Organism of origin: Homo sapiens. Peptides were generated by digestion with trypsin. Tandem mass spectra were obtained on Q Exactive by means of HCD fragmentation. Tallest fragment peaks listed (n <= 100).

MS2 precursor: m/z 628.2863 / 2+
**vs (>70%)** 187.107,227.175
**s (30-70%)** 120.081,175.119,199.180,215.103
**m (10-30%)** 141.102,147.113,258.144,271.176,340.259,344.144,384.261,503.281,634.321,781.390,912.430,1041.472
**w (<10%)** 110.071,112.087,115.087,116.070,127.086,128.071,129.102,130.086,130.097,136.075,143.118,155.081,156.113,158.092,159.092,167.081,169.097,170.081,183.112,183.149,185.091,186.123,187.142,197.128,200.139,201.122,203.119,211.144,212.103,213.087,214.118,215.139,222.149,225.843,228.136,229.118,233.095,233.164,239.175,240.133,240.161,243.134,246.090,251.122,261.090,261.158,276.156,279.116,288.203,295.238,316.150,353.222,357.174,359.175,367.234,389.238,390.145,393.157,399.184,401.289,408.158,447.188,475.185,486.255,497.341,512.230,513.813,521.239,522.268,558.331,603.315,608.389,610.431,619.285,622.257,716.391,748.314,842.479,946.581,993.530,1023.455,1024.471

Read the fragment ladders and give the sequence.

In neutral form, the 2+ precursor at m/z 628.2863 has a mass of 1254.558 Da.

y series (read from the C-terminus; start 19.018, water plus a proton):
y1 147.113: +128.095 = K
y2 276.156: +129.043 = E
y3 389.238: +113.082 = L/I
y4 503.281: +114.043 = N
y5 634.321: +131.040 = M
y6 781.390: +147.069 = F
y7 912.430: +131.040 = M
y8 1041.472: +129.042 = E
From: last y ion; to: whole peptide (MH+); difference: 214.09 = a gap that may be D + V (this step gives no order)

b series, reading in from the N-terminus, initial value a proton (1.007):
b2 215.103: +214.096 = a gap that may be D + V (this step gives no order)
b3 344.144: +129.041 = E
b4 475.185: +131.041 = M
b5 622.257: +147.072 = F

Partial sequence: [gap 214.096]EMFMNLEK. L = Leu or Ile.

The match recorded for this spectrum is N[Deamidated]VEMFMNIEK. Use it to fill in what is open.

214.096: N[Deamidated]V, 214.095 by calculation
The whole peptide comes to 1254.562 Da, against 1254.558 measured.

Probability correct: 0.99
Assignments:
* 120.081 = F immonium
* 129.102 = y_1-H2O
* 130.086 = y_1-NH3
* 147.113 = y_1
* 187.107 = a_2
* 200.139 = int. NI-CO
* 201.122 = int. VE-CO
* 215.103 = b_2
* 215.139 = int. IE-CO
* 228.136 = int. NI
* 229.118 = int. VE
* 233.095 = int. EM-CO
* 243.134 = int. IE
* 246.090 = int. MN
* 251.122 = int. MF-CO
* 258.144 = y_2-H2O
* 261.090 = int. EM
* 276.156 = y_2
* 279.116 = int. MF
* 316.150 = a_3
* 344.144 = b_3
* 357.174 = int. NIE
* 359.175 = int. MNI
* 389.238 = y_3
* 390.145 = int. EMF-H2O
* 393.157 = int. FMN
* 408.158 = int. EMF
* 447.188 = a_4
* 475.185 = b_4
* 486.255 = y_4-NH3
* 503.281 = y_4
* 512.230 = y_8-H2O^2
* 521.239 = y_8^2
* 619.285 = p-H2O^2
* 622.257 = b_5
* 634.321 = y_5
* 781.390 = y_6
* 912.430 = y_7
* 1023.455 = y_8-H2O
* 1041.472 = y_8